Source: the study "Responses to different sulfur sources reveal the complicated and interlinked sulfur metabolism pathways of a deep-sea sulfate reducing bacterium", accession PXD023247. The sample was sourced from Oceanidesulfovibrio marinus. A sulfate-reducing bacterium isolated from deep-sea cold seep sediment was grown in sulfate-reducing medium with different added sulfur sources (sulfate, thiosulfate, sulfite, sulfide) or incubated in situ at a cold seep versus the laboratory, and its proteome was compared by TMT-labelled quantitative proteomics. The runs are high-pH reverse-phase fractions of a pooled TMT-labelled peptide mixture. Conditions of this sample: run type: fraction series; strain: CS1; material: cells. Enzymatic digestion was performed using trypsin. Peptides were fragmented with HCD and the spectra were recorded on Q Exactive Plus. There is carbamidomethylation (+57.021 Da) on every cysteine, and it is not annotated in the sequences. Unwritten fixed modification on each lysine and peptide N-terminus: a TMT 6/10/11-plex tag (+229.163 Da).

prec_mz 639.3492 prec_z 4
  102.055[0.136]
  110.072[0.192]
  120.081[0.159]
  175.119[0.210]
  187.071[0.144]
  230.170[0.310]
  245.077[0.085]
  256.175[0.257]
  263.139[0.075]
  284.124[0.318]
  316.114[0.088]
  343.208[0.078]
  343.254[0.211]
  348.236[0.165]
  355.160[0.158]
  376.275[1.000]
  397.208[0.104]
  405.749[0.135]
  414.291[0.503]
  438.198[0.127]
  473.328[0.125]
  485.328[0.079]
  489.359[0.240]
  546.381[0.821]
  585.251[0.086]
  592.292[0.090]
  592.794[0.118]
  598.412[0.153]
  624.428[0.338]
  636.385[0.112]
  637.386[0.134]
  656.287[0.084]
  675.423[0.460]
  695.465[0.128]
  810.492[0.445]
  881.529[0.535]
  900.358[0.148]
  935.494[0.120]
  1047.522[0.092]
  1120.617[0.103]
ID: LAPLADAPADATEAEDVEGLK
Estimated probability: 99%
Could also be: -
Modifications: only the fixed ones | Elemental formula: C106[13C]8H186N24[15N]2O39 | Protein: Isoleucine--tRNA ligase (ileS, A0A6P1ZMJ1) | Residues: 882-902 | Organism: Oceanidesulfovibrio marinus | Neutral mass: 2553.368 Da | Residues whose order the peaks leave open: P3-L4, P8-V17
Peaks accounted for:
ion	m/z
y(1)	376.275
y(2)	489.359
y(3)	546.381
y(4)	675.423
b(1)	343.254
b(2)	414.291
b(4)	624.428
b(5)	695.465
b(6)	810.492
b(7)	881.529
AD internal	187.071
ED internal	245.077
DAP internal	284.124
AED internal	316.114
ADAP internal	355.160
PLAD internal	397.208
PADATE internal	585.251
imm(E)	102.055
intact tag	230.170